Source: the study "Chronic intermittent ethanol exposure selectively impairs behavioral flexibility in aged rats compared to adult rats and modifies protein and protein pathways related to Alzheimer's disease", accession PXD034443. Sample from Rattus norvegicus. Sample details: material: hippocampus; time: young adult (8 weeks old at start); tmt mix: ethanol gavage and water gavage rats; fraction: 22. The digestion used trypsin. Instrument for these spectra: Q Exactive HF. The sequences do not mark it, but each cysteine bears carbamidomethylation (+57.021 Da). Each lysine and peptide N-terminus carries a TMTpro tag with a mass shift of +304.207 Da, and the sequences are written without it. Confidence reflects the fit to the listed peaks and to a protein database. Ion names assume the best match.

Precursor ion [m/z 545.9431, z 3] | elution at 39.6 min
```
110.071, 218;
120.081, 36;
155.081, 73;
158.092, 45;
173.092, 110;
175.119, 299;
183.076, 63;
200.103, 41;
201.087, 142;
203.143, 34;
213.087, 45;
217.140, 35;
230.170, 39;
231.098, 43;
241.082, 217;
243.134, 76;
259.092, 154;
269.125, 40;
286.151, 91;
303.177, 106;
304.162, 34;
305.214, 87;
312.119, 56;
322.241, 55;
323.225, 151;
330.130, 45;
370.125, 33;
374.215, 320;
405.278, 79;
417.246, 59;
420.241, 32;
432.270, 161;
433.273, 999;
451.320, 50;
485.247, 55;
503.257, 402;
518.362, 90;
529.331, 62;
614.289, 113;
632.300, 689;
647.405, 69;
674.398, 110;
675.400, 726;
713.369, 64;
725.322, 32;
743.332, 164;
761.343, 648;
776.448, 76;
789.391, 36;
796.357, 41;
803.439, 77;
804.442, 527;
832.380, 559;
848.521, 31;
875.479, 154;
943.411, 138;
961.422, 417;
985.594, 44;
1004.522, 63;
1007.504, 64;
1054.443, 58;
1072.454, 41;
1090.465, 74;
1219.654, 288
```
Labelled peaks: 158.092 [y1-NH3], 173.092 [internal-EA-CO], 175.119 [y1], 183.076 [internal-EA-H2O], 200.103 [internal-AQ], 201.087 [internal-EA], 231.098 [internal-EE-CO], 241.082 [internal-EE-H2O], 243.134 [internal-LE], 259.092 [internal-EE], 286.151 [y2-NH3], 303.177 [y2], 305.214 [cleaved tag], 312.119 [internal-EEA-H2O], 330.130 [internal-EEA], 374.215 [y3], 405.278 [a1], 433.273 [b1], 485.247 [y4-H2O], 503.257 [y4], 518.362 [a2], 529.331 [b2-NH3], 614.289 [y5-H2O], 632.300 [y5], 647.405 [a3], 675.400 [b3], 743.332 [y6-H2O], 761.343 [y6], 776.448 [a4], 804.442 [b4], 832.380 [y7], 875.479 [b5], 943.411 [y8-H2O], 961.422 [y8], 1004.522 [b6], 1072.454 [y9-H2O], 1090.465 [y9]
Candidate sequences:
1. QLEEAEEEAQR	0.99
Calculated monoisotopic mass: 1634.8072 Da
Intensity explained: 81%
Bonds covered: 10 of 10
From protein: Myosin-9 (Myh9, Q62812)
Residues: 1879-1889
Taxon: Rattus norvegicus